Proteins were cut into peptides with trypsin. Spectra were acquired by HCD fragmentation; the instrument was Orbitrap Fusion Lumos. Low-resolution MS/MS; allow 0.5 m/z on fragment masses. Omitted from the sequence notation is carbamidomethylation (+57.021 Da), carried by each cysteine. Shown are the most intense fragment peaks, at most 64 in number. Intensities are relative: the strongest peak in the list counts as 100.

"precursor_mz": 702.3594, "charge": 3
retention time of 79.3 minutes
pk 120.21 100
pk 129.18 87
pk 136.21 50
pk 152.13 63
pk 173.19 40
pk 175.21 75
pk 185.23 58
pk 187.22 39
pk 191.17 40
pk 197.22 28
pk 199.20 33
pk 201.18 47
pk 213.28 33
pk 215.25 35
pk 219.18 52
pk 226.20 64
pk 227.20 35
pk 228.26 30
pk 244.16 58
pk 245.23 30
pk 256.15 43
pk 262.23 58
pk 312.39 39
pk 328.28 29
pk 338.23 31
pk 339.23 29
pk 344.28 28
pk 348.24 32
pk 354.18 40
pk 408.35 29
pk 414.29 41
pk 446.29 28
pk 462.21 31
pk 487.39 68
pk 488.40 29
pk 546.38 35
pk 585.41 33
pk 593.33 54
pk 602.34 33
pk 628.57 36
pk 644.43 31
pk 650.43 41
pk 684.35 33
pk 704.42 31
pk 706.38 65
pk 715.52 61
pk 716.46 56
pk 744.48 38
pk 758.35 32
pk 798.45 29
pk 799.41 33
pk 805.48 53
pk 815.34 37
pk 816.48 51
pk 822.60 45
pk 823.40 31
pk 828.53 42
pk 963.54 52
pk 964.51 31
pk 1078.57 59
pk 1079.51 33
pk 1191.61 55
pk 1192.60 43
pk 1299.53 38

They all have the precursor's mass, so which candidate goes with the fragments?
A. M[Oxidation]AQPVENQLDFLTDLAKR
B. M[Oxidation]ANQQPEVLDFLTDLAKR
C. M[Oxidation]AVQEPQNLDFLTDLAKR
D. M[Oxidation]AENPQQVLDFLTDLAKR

Answer: D (M[Oxidation]AENPQQVLDFLTDLAKR).

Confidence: secure
Peak labels: 120.21 imm(F) | 175.21 y1+ | 219.18 b2+ | 344.28 b6++ | 348.24 b3+ | 408.35 b7++ | 462.21 b4+ | 487.39 y4+ | 488.40 y4+ 13C | 602.34 y5+ | 798.45 y7-H2O+ | 815.34 b7+ | 816.48 y7+ | 822.60 y14++ | 963.54 y8+ | 964.51 y8+ 13C | 1078.57 y9+ | 1079.51 y9+ 13C | 1191.61 y10+ | 1192.60 y10+ 13C